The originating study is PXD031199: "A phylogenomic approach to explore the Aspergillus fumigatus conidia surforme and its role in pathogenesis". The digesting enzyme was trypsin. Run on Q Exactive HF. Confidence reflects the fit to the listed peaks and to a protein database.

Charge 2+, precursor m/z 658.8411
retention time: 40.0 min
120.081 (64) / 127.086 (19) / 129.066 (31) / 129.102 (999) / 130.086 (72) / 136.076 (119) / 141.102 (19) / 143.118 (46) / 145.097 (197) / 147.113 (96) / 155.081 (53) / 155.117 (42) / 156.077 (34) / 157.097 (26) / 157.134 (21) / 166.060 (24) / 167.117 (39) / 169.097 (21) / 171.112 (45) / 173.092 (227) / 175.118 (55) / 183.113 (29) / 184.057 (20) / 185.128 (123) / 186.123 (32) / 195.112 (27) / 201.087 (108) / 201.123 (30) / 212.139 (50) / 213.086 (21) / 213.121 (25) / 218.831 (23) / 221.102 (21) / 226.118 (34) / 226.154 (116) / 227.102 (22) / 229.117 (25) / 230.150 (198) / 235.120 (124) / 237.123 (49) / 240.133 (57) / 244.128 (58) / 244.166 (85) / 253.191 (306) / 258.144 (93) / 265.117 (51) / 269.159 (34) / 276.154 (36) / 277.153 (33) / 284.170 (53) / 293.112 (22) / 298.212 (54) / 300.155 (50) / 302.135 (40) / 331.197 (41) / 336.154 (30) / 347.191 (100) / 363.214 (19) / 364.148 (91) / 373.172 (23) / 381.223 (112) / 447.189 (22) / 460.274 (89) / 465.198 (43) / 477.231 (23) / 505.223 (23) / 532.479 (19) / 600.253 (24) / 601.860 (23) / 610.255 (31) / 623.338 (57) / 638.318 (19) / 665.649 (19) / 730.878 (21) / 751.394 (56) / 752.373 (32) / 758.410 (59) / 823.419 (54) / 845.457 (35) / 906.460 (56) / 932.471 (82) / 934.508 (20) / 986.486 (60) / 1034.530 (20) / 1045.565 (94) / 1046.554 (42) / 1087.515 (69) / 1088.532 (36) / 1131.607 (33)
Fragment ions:
147.113: y(1)
276.154: y(2)
347.191: y(3)
460.274: y(4)
623.338: y(5)
752.373: y(6)
823.419: y(7)
986.486: y(8)
1087.515: y(9)
230.150: b(2)
331.197: b(3)
129.102: y(1)-H2O
130.086: y(1)-NH3
258.144: y(2)-H2O
212.139: b(2)-H2O
213.121: b(2)-NH3
477.231: b(4)-NH3
336.154: int(TYA)
364.148: int(YAE)
465.198: int(TYAE)
136.076: immonium Y
Sequence: TKTYAEYLAEK (0.99)
Modified residues: none | Elemental formula: C60H93N13O20 | Theoretical neutral mass: 1315.6660 Da | Precursor error: +1.3 ppm | Bonds covered: 9 of 10 | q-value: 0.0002 | Precursor neutral mass: 1315.668 Da
Probable co-eluting peptide: TAAEVAGIEPKPEEGIPHK (3+, m/z 658.35): b(2) 173.092, b(3) 244.128, y(2) 284.170, b(4) 373.172, y(3) 381.223, y(8) 906.460, y(10) 1131.607